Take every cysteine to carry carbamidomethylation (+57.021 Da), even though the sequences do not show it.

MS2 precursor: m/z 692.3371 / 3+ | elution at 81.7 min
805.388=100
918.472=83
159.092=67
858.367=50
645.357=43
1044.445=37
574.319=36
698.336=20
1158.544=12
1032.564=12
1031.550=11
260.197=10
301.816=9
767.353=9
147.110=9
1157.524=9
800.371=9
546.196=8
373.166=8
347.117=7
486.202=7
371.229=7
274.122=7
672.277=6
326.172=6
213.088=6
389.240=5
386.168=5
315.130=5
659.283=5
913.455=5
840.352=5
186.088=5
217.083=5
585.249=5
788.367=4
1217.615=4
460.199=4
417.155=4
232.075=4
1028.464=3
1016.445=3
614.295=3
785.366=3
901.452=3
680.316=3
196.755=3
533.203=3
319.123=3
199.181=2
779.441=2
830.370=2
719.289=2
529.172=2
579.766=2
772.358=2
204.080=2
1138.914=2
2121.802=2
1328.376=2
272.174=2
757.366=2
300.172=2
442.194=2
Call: DEKPDICWLLCAGQELK
Probability correct: 99%
Mods: only the fixed ones | Chemical formula: C90H143N23O29S2 | Error: +1.5 ppm | Matched intensity: 85% | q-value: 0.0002 | Observed mass: 2073.989 Da
Fragment ions: 147.110 is y1; 159.092 is imm. W; 186.088 is GQ internal; 204.080 is CA-CO internal; 213.088 is PD internal; 217.083 is a2; 232.075 is CA internal; 260.197 is y2; 272.174 is WL-CO internal; 274.122 is IC internal; 300.172 is WL internal; 315.130 is GQE internal; 319.123 is CW-CO internal; 326.172 is PDI internal; 347.117 is CW internal; 371.229 is y3-H2O; 373.166 is b3; 386.168 is AGQE internal; 389.240 is y3; 417.155 is CAGQ internal; 460.199 is ICW internal; 486.202 is PDIC internal; 574.319 is y5; 585.249 is b5; 645.357 is y6; 672.277 is PDICW internal; 680.316 is b6-H2O; 698.336 is b6; 785.366 is PDICWL internal; 788.367 is y7-NH3; 805.388 is y7; 830.370 is a7; 840.352 is b7-H2O; 858.367 is b7; 901.452 is y8-NH3; 918.472 is y8; 1016.445 is a8; 1031.550 is y9; 1044.445 is b8; 1157.524 is b9

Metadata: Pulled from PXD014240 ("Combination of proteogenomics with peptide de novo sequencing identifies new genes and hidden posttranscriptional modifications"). Sample source (organism): Sordaria macrospora. Sample details: strain: R19027 (wild type); genotype: wild type; genome: PRJNA391581; material: mycelium; time: 7 days; medium: BMM liquid medium; method: trypsin digestion, pH 8. Digestion: trypsin.